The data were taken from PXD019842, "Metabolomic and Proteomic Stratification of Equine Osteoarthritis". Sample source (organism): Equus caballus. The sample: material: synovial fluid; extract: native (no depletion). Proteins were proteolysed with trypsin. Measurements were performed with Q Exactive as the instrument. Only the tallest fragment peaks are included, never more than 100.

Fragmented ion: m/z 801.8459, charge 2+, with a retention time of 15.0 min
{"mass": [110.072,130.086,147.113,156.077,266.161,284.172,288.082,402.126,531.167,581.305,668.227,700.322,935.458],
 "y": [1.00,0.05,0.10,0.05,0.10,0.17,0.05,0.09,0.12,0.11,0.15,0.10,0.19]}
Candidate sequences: {"[Carbamidomethyl]-DDNEHPQEPAEHK": "70%"}
Observed mass: 1601.677 Da
Interpreted peaks: 147.11 -> y1, 284.17 -> y2, 581.31 -> y5, 935.46 -> y8, 288.08 -> b2, 402.13 -> b3, 531.17 -> b4, 668.23 -> b5, 130.09 -> y1-NH3, 266.16 -> y2-H2O, 110.07 -> Imm-H